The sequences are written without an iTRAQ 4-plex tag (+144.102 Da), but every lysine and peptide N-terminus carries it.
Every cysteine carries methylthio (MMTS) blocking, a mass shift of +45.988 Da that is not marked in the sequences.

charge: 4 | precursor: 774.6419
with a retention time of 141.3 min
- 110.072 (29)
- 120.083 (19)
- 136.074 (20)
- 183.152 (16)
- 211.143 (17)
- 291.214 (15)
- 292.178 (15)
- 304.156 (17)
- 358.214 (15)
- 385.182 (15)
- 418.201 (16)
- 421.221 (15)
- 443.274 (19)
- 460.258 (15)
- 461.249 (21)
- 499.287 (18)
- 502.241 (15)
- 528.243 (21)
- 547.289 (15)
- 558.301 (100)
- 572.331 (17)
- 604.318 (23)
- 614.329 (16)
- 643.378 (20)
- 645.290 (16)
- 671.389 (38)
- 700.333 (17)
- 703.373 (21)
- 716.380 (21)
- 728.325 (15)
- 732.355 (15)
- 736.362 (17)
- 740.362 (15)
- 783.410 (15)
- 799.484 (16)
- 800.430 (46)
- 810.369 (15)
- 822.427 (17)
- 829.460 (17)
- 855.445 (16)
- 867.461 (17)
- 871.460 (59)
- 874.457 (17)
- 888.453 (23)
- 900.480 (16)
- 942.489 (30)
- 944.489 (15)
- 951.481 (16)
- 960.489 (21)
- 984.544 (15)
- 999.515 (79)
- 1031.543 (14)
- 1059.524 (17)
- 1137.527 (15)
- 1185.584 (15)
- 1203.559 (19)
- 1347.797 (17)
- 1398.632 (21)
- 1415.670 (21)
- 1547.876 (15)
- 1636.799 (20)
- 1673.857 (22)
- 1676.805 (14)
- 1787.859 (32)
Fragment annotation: y2 +ER (304.156), y3 +R (460.258), y7 (888.453), y8^2 +D (502.241), y12 (1415.670), y16 (1787.859), b3 +LAN (443.274), b4 +D (558.301), b5 +L (671.389), b6 +E (800.430), b7 +A (871.460), b8 +A (942.489), b9 +G (999.515), y10-18 (1185.584), y12-17 (1398.632), b6-17 (783.410)
Best match: LANDLEAAGVPIIGTTPDSIDLAEDRER (90%)
Mods: only the fixed ones
Chemical formula: C129[13C]3H219N36[15N]O48
Precursor error: -16.8 ppm
Matched intensity: 40%
Backbone bonds with an ion: 13 of 27
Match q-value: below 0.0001
From protein: Carbamoyl phosphate synthase large chain (carB, A0A2W1K5Q4)
Taxon: Acidithiobacillus ferrooxidans
Neutral mass: 3094.538 Da

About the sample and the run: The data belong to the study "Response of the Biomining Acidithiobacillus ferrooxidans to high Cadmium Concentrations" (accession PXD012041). The sample under study is from Acidithiobacillus ferrooxidans ATCC 53993. Sample details: strain: ATCC 53993; material: cells; itraq mix: control (114), adapted to 100 mM CdSO4 (115), 60 min shock in 75 mM CdSO4 (116). Protein cleavage by trypsin. Instrument used: TripleTOF 5600.